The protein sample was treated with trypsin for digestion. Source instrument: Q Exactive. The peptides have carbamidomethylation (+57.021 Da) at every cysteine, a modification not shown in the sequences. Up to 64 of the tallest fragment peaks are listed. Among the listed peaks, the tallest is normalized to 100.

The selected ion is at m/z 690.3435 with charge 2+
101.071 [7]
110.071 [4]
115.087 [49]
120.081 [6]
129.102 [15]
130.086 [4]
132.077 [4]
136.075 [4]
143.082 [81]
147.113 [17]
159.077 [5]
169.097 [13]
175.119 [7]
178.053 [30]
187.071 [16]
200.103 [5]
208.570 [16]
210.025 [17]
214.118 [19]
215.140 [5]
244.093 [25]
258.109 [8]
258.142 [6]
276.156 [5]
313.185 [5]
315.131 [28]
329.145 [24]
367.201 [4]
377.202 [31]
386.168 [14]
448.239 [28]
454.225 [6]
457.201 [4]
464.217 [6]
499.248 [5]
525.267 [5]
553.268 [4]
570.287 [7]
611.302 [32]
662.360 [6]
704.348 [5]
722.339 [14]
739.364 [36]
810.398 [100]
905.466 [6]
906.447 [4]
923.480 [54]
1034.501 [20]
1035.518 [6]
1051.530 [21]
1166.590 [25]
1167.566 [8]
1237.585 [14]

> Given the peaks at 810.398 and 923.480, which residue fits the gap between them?
The gap equals 113.082 and corresponds to leucine or isoleucine (L/I), which has a residue mass of 113.084.

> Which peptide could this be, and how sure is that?
AAADQLAQYATEK (99%)

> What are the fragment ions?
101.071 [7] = immonium Q
110.071 [4] = ?
115.087 [49] = a2+
120.081 [6] = ?
129.102 [15] = y1-H2O+
130.086 [4] = y1-NH3+
132.077 [4] = ?
136.075 [4] = immonium Y
143.082 [81] = b2+
147.113 [17] = y1+
159.077 [5] = AD-CO internal
169.097 [13] = ?
175.119 [7] = ?
178.053 [30] = ?
187.071 [16] = AD internal
200.103 [5] = AQ internal
208.570 [16] = ?
210.025 [17] = ?
214.118 [19] = b3+
215.140 [5] = ?
244.093 [25] = DQ internal
258.109 [8] = AAD internal
258.142 [6] = y2-H2O+
276.156 [5] = y2+
313.185 [5] = QLA internal
315.131 [28] = ADQ internal
329.145 [24] = b4+
367.201 [4] = ?
377.202 [31] = y3+
386.168 [14] = AADQ internal
448.239 [28] = y4+
454.225 [6] = ?
457.201 [4] = b5+
464.217 [6] = ?
499.248 [5] = ?
525.267 [5] = ?
553.268 [4] = ?
570.287 [7] = b6+
611.302 [32] = y5+
662.360 [6] = ?
704.348 [5] = ?
722.339 [14] = y6-NH3+
739.364 [36] = y6+
810.398 [100] = y7+
905.466 [6] = y8-H2O+
906.447 [4] = y8-NH3+
923.480 [54] = y8+
1034.501 [20] = ?
1035.518 [6] = ?
1051.530 [21] = y9+
1166.590 [25] = ?
1167.566 [8] = ?
1237.585 [14] = ?

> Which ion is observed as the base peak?
Peak m/z 810.398 -> y7+: the last 7 residues (AQYATEK), charge 1+.

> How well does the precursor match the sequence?
The deviation from the calculated m/z of 690.3437 is -0.3 ppm.